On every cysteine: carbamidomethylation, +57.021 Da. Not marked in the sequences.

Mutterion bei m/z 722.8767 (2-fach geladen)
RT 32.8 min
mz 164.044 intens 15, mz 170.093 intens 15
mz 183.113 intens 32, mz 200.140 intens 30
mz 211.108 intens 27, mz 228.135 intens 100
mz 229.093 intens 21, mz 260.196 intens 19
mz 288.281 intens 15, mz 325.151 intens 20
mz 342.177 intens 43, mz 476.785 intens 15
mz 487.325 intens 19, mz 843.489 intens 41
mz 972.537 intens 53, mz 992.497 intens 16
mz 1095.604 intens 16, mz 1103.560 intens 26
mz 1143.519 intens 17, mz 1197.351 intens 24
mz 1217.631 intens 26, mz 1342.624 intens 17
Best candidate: LNNMEENINILK
Probability correct: 0.99
Other possibilities: none close
Formula: C61H105N17O21S | Mass error: -0.2 ppm | Matched intensity: 70% | Measured neutral mass: 1443.739 Da | Specificity: one end was not made by the enzyme | Order taken from the database: L1-N2, E6-I8, N9-I10, L11-K12
Explained peaks:
y2 +LK: 260.196
y4 +NI: 487.325
y7 +ENI: 843.489
y8 +E: 972.537
y9 +M: 1103.560
y10 +N: 1217.631
b2 +LN: 228.135
b3 +N: 342.177
b2-NH3: 211.108
b3-NH3: 325.151
a2: 200.140
internal-NN: 229.093

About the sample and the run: The sample: organism: Plasmodium falciparum. Digestion was done with trypsin. Which fragmentation method? HCD.